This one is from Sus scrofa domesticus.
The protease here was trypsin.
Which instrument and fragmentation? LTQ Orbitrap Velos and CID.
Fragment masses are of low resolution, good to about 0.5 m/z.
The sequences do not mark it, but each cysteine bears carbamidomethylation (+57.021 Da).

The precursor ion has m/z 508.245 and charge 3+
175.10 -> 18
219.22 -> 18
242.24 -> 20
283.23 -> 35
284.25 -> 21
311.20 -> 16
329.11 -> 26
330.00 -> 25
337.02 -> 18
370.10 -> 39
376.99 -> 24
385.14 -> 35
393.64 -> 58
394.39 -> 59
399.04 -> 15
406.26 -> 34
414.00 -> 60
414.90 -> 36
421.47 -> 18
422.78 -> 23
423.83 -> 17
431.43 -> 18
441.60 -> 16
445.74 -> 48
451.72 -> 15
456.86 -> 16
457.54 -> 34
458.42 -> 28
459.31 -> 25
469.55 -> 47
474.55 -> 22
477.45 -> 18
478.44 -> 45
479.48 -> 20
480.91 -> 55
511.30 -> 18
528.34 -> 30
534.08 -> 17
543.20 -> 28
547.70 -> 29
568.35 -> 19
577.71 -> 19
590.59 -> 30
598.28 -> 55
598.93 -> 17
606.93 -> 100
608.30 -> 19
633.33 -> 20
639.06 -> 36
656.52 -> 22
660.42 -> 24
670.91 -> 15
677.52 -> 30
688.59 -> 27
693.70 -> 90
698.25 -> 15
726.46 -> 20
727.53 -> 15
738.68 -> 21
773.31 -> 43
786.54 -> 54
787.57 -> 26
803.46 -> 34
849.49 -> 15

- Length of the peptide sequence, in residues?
  12 residues long.

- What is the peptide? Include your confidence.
  M(ox)YQEEGLKAFYK
Reliability: 99%

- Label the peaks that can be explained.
  606.93 is y_10^2+; 414.00 is y_7^2+; 478.44 is y_8^2+; 283.23 is a_2; 385.14 is y_6^2+; 528.34 is y_4; 688.59 is y_11^2+; 656.52 is y_5; 568.35 is b_4; 511.30 is y_4-NH3; 534.08 is b_9^2+ or y_9-H2O^2+; 311.20 is b_2

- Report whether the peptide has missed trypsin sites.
  Missed cleavage count: 1; located after K8.